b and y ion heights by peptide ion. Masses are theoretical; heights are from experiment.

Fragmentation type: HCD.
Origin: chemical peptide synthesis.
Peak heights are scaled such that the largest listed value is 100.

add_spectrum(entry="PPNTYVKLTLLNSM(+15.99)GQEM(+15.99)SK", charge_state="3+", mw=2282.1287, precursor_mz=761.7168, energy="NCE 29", moz=np.array([147.113,234.145,309.156,381.180,457.261,507.785,510.223,564.327,573.267,620.869,672.335,677.890,695.303,800.430,842.338,913.514,929.370,1014.562,1045.019,1093.545,1127.646,1156.497,1240.730,1269.581]), rel_int=np.array([30,30,10,30,30,30,20,20,20,20,100,20,70,40,40,20,60,20,10,30,10,30,10,10]), ion=["y1","y2","b3","y3","b8²⁺","b9²⁺","y4","b10²⁺","b5","b11²⁺","b6","b12²⁺","y6","b7","y7","b8","y8","b9","y18²⁺","y19²⁺","b10","y10","b11","y11"])

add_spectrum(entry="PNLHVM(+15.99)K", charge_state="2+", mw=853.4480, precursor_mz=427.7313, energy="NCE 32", moz=np.array([147.113,212.103,281.161,294.148,325.187,379.205,393.217,462.246,530.276,561.314,643.360,708.350,757.403]), rel_int=np.array([48,100,11,55,21,6,33,55,52,22,32,5,55]), ion=["y1","b2","b5²⁺","y2","b3","y6²⁺","y3","b4","y4","b5","y5","b6","y6"])

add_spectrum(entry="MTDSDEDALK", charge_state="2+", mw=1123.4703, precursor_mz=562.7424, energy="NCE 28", moz=np.array([147.113,233.095,260.197,331.234,348.122,435.154,446.261,497.222,575.304,690.330,777.362,892.389,993.437]), rel_int=np.array([6,34,3,5,4,1,4,6,7,10,29,100,70]), ion=["y1","b2","y2","y3","b3","b4","y4","y9²⁺","y5","y6","y7","y8","y9"])

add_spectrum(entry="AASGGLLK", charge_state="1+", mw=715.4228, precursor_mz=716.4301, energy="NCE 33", moz=np.array([143.081,147.113,260.197,344.156,373.281,430.302,457.241,487.324,570.325,574.356,645.393]), rel_int=np.array([7,32,80,69,26,27,100,38,26,81,19]), ion=["b2","y1","y2","b5","y3","y4","b6","y5","b7","y6","y7"])

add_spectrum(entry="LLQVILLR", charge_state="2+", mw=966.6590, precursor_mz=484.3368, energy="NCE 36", moz=np.array([175.119,227.175,257.689,288.203,355.234,401.287,454.302,514.371,567.386,613.440,741.498,854.582]), rel_int=np.array([29,24,1,17,12,29,6,57,1,72,100,15]), ion=["y1","b2","y4²⁺","y2","b3","y3","b4","y4","b5","y5","y6","y7"])